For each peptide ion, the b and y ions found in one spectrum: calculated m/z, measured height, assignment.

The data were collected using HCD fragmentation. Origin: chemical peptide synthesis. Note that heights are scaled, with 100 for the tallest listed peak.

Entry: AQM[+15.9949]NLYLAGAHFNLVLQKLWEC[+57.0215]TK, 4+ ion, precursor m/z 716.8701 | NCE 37
147.113 28 y1
200.103 87 b2
248.160 17 y2
347.138 19 b3
408.191 64 y3
461.181 7 b4
537.234 47 y4
574.265 15 b5
672.356 22 y17+++
723.313 100 y5
836.397 82 y6
839.953 11 y13++
908.482 13 y14++
944.001 9 y15++
964.492 39 y7
972.512 21 y16++
1008.030 25 y17++
1064.572 29 y18++
1092.551 22 y8
1146.104 16 y19++
1205.635 33 y9
1304.703 19 y10
1531.830 8 y12
1678.899 10 y13

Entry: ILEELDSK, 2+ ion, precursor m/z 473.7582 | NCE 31
147.113 6 y1
227.175 28 b2
234.145 50 y2
349.172 26 y3
356.218 2 b3
417.216 2 y7++
462.256 22 y4
485.261 3 b4
591.298 25 y5
720.341 100 y6
833.425 61 y7

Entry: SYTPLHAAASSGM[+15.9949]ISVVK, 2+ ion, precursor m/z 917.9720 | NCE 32
147.113 71 y1
246.181 79 y2
251.103 78 b2
345.250 30 y3
352.150 53 b3
432.282 57 y4
572.275 19 b12++
637.332 85 y13++
699.346 44 b6
742.401 100 y15++
770.383 54 b7
792.924 23 y16++
841.420 43 b8
874.456 30 y17++
923.487 29 y9
994.524 33 y10
1065.561 77 y11
1136.598 69 y12
1273.657 27 y13
1290.578 36 b13

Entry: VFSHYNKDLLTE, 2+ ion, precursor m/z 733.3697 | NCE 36
148.060 46 y1
247.144 31 b2
249.108 100 y2
334.176 6 b3
362.192 3 y3
438.722 3 b7++
471.235 32 b4
496.235 33 b8++
552.777 15 b9++
566.785 4 y9++
590.303 1 y5
609.319 1 b10++
610.301 2 y10++
634.298 35 b5
718.398 4 y6
748.341 17 b6
832.441 3 y7
876.436 8 b7
991.463 22 b8
995.504 3 y8
1104.547 13 b9
1132.563 2 y9
1217.631 4 b10
1219.595 2 y10